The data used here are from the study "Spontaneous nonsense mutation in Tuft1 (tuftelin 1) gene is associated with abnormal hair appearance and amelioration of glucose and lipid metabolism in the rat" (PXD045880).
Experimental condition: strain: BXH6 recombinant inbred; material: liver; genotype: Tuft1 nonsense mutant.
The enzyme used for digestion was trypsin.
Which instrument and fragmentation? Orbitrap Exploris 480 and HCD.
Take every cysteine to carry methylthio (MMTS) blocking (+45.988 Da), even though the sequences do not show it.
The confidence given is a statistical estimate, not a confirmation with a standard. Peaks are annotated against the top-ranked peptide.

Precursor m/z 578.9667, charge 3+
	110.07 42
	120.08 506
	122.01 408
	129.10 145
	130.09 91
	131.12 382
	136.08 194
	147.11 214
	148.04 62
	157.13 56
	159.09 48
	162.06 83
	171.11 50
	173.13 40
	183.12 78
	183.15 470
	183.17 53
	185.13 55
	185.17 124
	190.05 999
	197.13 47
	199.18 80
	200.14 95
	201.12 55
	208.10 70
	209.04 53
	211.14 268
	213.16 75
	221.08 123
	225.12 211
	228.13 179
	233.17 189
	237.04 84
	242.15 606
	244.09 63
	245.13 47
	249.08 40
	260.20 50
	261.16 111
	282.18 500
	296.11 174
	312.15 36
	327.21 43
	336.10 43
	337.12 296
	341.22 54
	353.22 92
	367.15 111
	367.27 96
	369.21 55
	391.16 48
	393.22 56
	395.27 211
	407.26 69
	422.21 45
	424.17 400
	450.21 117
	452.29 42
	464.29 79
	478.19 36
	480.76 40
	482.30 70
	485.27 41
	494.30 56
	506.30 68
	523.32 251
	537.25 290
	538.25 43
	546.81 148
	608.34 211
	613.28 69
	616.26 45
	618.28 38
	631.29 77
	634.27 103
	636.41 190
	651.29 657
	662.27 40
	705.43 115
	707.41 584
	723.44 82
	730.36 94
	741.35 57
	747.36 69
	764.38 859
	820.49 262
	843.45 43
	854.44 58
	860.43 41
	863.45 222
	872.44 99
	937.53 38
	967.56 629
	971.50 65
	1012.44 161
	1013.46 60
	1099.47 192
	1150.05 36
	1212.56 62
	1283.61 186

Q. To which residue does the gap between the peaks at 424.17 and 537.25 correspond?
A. Peak-to-peak difference 113.08; matches leucine or isoleucine (L/I), residue mass 113.08.

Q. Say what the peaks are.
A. [(147.11, "y1 +K"), (296.11, "y2 +C"), (367.15, "y3 +A"), (424.17, "y4 +G"), (537.25, "y5 +I"), (651.29, "y6 +N"), (764.38, "y7 +L"), (863.45, "y8 +V"), (1012.44, "y9 +C"), (1099.47, "y10 +S"), (1212.56, "y11 +L"), (1283.61, "y12 +A"), (747.36, "y14++ +PI"), (242.15, "b2 +LQ"), (452.29, "b4 +PI"), (523.32, "b5 +A"), (636.41, "b6 +L"), (723.44, "b7 +S"), (872.44, "b8 +C"), (971.50, "b9 +V"), (129.10, "y1-H2O"), (130.09, "y1-NH3"), (634.27, "y6-NH3"), (225.12, "b2-NH3"), (506.30, "b5-NH3"), (705.43, "b7-H2O"), (854.44, "b8-H2O"), (282.18, "int. PIA"), (336.10, "int. SCV"), (341.22, "int. LNI"), (395.27, "int. PIAL"), (482.30, "int. PIALS"), (631.29, "int. PIALSC")]

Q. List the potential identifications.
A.
* LQPIALSCVLNIGACK 0.99